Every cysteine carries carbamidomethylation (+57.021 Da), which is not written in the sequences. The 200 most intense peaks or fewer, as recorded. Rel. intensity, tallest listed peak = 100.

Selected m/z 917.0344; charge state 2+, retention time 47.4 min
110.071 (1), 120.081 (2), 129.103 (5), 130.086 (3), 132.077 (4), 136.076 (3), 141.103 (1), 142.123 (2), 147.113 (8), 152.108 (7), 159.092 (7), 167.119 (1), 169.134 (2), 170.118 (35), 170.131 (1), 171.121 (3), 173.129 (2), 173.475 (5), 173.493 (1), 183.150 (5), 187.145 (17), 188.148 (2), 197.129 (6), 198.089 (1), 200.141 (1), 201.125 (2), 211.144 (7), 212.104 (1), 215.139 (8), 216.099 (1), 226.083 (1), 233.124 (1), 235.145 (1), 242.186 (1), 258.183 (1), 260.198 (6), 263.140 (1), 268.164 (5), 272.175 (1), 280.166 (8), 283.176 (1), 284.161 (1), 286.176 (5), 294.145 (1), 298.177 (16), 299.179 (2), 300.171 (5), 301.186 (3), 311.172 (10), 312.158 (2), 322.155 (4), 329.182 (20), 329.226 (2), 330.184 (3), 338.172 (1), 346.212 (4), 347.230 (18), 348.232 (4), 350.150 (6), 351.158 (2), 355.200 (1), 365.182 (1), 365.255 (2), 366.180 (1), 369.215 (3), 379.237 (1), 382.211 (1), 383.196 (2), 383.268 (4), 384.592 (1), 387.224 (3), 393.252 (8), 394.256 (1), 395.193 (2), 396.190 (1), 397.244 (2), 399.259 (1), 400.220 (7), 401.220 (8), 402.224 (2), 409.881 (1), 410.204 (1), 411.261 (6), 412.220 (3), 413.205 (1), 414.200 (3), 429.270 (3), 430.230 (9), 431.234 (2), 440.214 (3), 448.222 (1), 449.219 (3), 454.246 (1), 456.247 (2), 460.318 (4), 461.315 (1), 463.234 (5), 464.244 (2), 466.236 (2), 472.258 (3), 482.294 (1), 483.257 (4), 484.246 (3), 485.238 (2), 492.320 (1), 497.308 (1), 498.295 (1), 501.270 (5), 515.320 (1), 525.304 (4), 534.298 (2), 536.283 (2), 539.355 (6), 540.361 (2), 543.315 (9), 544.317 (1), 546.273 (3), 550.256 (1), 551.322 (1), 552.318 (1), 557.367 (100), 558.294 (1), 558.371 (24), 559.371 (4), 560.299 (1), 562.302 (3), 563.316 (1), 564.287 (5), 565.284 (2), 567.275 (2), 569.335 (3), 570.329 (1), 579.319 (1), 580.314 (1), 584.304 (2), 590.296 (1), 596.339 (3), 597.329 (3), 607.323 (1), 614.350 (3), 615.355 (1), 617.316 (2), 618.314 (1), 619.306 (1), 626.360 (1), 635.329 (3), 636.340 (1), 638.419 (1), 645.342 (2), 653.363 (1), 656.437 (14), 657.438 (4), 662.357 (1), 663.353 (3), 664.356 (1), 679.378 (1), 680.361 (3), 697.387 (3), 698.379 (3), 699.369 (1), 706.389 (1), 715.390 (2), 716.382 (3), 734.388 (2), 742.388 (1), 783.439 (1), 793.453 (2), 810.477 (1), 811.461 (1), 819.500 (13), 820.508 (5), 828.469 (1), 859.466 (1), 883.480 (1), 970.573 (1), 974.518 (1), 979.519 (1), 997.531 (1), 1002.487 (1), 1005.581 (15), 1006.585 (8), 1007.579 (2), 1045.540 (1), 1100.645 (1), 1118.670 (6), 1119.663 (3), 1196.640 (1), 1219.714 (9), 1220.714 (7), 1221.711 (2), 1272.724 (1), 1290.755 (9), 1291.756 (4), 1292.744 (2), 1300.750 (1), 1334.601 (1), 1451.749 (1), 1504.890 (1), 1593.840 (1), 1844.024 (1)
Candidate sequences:
- LTNK(+86.04)ATLWYVPLSLK (confidence 0.90)
Share of listed intensity explained: 71%; Backbone bonds with an ion: 13 of 14; Protein match: Cytosolic acyl coenzyme A thioester hydrolase (Acot7, Q91V12); Residues: 155-169; Protein's organism: Mus musculus; Neutral mass: 1832.054 Da; Residues the ladder does not order: L1-T2
Peak annotations:
557.367  y5
558.371  y5 13C
329.182  b3
347.230  y3
187.145  a2
298.177  int. PLS
1005.581  y8
656.437  y6
819.500  y7
311.172  b3-H2O
543.315  b4
1219.714  y10
430.230  int. TNK(+86.04)
1290.755  y11
147.113  y1
1006.585  y8 13C
401.220  int. TLW
215.139  b2
280.166  int. PLS-H2O
211.144  int. PL
159.092  Imm-W
400.220  int. NK(+86.04)A
1220.714  y10 13C
197.129  b2-H2O
411.261  int. PLSL
539.355  y5-H2O
260.198  y2
350.150  int. WY
1118.670  y9
564.287  int. TLWY
183.150  int. PL-CO
286.176  int. K(+86.04)A
300.171  int. LW
463.234  int. LWY
129.103  y1-H2O
501.270  int. TNK(+86.04)A
820.508  y7 13C
1291.756  y11 13C
657.438  y6 13C
460.318  y4
525.304  b4-H2O
322.155  int. WY-CO
348.232  y3 13C
559.371  y5 13C2
697.387  b6-H2O
130.086  y1-NH3
698.379  b6-NH3
449.219  int. WYV
369.215  int. K(+86.04)AT-H2O
596.339  b5-H2O
136.076  Imm-Y
597.329  b5-NH3
1119.663  y9 13C
387.224  int. K(+86.04)AT
614.350  b5
330.184  b3 13C
412.220  int. TNK(+86.04)-H2O
301.186  a3
546.273  int. WYVP
562.302  int. LWYV
472.258  int. ATLW
173.129  int. LS-CO
312.158  b3-NH3
431.234  int. TNK(+86.04) 13C
201.125  int. LS
540.361  y5-H2O 13C
299.179  int. PLS 13C
402.224  int. TLW 13C
188.148  a2 13C
1221.711  y10 13C2
397.244  int. VPLS
544.317  b4 13C
216.099  int. TN
811.461  b7-NH3
551.322  y9-NH3++
515.320  a4
1504.890  y12
997.531  b8-NH3
263.140  int. YV
198.089  int. TN-H2O
272.175  int. LW-CO
1100.645  y9-H2O
580.314  b9-H2O++
810.477  b7-H2O
615.355  b5 13C
235.145  int. YV-CO
258.183  int. K(+86.04)A-CO
242.186  y2-H2O

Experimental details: Organism of origin: Mus musculus. Proteolysis: trypsin. The spectra come from Q Exactive Plus, and fragmentation was by HCD.